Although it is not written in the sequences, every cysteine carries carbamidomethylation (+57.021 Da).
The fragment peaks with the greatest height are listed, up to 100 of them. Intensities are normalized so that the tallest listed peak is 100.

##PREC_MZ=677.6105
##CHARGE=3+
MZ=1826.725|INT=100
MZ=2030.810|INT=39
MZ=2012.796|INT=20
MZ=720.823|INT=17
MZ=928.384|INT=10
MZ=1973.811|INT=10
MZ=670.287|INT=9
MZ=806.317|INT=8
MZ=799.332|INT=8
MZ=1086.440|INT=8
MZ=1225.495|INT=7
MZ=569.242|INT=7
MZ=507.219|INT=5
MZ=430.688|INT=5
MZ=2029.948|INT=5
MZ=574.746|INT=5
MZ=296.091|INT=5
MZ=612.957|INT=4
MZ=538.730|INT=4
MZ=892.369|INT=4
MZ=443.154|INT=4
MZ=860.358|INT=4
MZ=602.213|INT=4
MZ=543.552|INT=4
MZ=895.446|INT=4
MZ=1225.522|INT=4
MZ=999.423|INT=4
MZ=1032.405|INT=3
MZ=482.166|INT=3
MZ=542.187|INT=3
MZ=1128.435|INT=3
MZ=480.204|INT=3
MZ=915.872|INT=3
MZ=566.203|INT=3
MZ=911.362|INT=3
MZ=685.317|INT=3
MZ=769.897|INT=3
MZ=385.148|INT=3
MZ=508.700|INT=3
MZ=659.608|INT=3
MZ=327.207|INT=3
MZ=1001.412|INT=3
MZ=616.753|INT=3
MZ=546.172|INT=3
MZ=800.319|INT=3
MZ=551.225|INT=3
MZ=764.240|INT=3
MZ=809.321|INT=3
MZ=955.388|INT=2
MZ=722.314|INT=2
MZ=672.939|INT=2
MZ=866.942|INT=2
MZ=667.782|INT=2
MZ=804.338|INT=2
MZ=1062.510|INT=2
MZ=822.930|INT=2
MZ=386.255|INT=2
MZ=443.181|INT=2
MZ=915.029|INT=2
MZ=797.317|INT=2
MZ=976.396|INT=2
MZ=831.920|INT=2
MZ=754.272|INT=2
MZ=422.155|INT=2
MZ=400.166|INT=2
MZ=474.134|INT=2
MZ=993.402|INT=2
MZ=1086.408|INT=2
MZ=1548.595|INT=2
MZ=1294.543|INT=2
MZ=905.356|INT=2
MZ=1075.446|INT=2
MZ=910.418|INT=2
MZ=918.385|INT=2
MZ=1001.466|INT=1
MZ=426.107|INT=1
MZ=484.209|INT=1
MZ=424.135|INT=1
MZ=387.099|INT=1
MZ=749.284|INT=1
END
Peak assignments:
569.242  y4
670.287  y5
799.332  y6
400.166  y6²⁺
928.384  y7
999.423  y8
1128.435  y9
1225.495  y10
720.823  y12²⁺
1826.725  y15
1973.811  y16
806.317  b7
1032.405  b9
616.753  b11²⁺
551.225  y4-H2O
911.362  y7-NH3
905.356  y15-NH3²⁺
443.181  b8-H2O²⁺
1086.408  b10-NH3
2030.810  p
387.099  internal-N(-nh3)CE
474.134  internal-N(-nh3)CES
Shortlist: {"GFN(-nh3)CESKPEAEETCFDK": "70%"}

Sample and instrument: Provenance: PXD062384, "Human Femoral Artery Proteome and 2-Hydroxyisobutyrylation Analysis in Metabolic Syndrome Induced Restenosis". Organism of origin: Homo sapiens. Protease used: trypsin. Spectrometer: timsTOF Pro. Note that fragments of known charge are reported as if singly charged.